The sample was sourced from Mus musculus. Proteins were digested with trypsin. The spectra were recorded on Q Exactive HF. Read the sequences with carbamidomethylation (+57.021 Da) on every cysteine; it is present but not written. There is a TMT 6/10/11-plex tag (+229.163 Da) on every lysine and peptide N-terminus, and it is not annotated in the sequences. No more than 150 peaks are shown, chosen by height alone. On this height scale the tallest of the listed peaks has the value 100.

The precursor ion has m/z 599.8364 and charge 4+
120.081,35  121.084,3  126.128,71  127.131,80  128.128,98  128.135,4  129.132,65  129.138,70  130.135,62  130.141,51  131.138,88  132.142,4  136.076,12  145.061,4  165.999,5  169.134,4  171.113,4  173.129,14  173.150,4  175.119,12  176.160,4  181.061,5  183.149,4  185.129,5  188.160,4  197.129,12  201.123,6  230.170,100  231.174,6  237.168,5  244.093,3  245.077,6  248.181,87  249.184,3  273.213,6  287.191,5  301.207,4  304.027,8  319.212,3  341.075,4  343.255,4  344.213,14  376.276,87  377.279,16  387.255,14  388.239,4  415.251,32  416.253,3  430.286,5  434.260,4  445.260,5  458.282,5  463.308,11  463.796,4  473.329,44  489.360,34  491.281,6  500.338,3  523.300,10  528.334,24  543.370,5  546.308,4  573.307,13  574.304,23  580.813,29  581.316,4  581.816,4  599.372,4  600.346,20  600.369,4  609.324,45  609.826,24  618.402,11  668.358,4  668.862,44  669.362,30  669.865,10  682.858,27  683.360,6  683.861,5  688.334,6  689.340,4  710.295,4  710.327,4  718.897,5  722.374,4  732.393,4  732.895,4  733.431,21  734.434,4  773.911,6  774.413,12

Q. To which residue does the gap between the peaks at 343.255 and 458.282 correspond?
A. The observed gap, 115.027, agrees with the residue mass of aspartate (D), 115.027.

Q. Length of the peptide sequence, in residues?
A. Peptide length = 15 residues.

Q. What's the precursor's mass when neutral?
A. Neutral mass = 4 × (m/z − 1.00728) = 2395.316 Da.

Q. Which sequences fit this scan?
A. IDDDKDGFVTVDELK
Reliability: 99%

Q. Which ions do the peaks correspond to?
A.
mz,ion
376.276,y(1)
489.360,y(2)
618.402,y(3)
733.431,y(4)
343.255,b(1)
458.282,b(2)
573.307,b(3)
688.334,b(4)
523.300,b(5)++
580.813,b(6)++
609.324,b(7)++
682.858,b(8)++
732.393,b(9)++
773.911,b(10)-H2O++
430.286,a(2)
120.081,immonium F
230.170,cleaved tag
126.128,reporter
127.131,reporter
128.128,reporter
128.135,reporter
129.132,reporter
129.138,reporter
130.135,reporter
130.141,reporter
131.138,reporter
121.084,immonium F iso1
132.142,reporter iso1
231.174,cleaved tag iso1
377.279,y(1) iso1
581.316,b(6)++ iso1
581.816,b(6)++ iso2
609.826,b(7)++ iso1
683.360,b(8)++ iso1
683.861,b(8)++ iso2
689.340,b(4) iso1
732.895,b(9)++ iso1
734.434,y(4) iso1